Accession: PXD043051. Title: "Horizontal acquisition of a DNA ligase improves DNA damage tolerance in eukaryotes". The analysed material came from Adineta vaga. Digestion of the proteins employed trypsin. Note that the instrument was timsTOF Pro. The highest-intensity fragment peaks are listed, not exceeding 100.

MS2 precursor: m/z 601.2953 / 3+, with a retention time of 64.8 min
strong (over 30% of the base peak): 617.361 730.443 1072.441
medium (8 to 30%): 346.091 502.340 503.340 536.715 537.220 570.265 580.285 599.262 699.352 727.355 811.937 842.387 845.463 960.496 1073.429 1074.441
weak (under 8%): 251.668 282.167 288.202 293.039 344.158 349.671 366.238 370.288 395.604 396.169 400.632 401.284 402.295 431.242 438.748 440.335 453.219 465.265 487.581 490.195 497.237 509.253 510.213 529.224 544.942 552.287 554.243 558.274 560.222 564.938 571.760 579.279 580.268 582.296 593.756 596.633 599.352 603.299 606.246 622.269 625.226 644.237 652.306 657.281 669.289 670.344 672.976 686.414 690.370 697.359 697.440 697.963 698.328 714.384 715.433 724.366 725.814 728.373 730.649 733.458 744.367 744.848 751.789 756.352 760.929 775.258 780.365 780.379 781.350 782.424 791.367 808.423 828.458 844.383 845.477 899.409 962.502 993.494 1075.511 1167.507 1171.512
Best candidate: SGVAHGAFDN(+0.98)DIDTLLR (99%)
Modified residues: deamidation on N10 | Formula: C77H120N22O28 | Monoisotopic mass: 1800.8642 Da | Precursor neutral mass: 1800.864 Da | Residues the ladder does not order: S1-A4, H5-G6, L16-R17
Ion assignments:
* 617.361 = y5
* 1072.441 = b11
* 730.443 = y6
* 842.387 = b9
* 727.355 = b8
* 580.285 = b7
* 502.340 = y4
* 960.496 = y8
* 537.220 = b11(2+) M+1
* 536.715 = b11(2+)
* 346.091 = internal DN(+0.98)D
* 401.284 = y3
* 599.352 = y5-H2O
* 603.299 = y10-NH3(2+)
* 744.367 = y13(2+)
* 509.253 = b6
* 552.287 = a7
* 251.668 = y4(2+)
* 845.477 = y7
* 1167.507 = b12-H2O
* 288.202 = y2
* 828.458 = y7-NH3
* 1075.511 = y9